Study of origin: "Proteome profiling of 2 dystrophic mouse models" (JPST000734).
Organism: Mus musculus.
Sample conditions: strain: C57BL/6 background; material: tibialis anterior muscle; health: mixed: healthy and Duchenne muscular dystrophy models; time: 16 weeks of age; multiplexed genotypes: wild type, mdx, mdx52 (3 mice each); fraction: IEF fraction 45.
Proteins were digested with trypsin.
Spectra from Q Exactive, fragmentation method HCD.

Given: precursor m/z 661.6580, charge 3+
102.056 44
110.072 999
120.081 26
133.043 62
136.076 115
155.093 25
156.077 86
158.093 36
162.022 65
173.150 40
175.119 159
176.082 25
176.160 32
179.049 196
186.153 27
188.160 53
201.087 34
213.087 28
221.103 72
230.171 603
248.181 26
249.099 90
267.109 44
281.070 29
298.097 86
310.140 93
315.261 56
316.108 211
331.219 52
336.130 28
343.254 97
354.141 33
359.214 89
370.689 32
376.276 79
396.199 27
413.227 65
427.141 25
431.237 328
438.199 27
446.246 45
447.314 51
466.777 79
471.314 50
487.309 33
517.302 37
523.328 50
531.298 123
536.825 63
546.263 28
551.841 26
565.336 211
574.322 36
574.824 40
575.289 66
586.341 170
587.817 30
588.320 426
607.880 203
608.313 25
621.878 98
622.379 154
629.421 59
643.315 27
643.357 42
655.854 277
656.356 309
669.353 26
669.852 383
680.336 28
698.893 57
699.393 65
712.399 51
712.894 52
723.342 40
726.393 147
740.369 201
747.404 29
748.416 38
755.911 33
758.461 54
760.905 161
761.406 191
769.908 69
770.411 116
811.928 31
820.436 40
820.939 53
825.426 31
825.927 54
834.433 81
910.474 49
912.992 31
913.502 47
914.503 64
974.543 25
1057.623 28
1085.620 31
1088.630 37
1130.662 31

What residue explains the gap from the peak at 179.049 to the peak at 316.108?
A residue mass of 137.059, that of histidine (H), matches the observed gap of 137.059.

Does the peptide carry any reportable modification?
Yes, list a TMT 6/10/11-plex tag on the N-terminus, a TMT 6/10/11-plex tag on K4 and carbamidomethylation on C12.

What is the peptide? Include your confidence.
(+229.16)-ESEK(+229.16)ENYLSEHC(+57.02) (confident, 99%)

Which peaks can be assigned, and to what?
E immonium (102.056); H immonium (110.072); C(cam) immonium (133.043); Y immonium (136.076); y1 (179.049); whole tag (230.171); y2-H2O (298.097); y2 (316.108); a1 (331.219); int. SEH-H2O (336.130); int. SEH (354.141); b1 (359.214); y3-H2O (427.141); b2 (446.246); b4 2+ (466.777); b5 2+ (531.298); b3 (575.289); b6 2+ (588.320); b7 2+ (669.852); b8 2+ (726.393); b9-H2O 2+ (760.905); b9-H2O 2+ isotope (761.406); b9 2+ (769.908); b9 2+ isotope (770.411); b10-H2O 2+ (825.426); b10-H2O 2+ isotope (825.927); b10 2+ (834.433)

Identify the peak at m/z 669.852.
At m/z 669.852: b7 2+, corresponding to the first 7 residues (ESEKENY), charge 2+.

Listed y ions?
y1 and y2.

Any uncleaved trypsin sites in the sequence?
1 altogether: after K4.

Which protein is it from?
Troponin I, fast skeletal muscle (Tnni2, P13412), residues 38 to 49.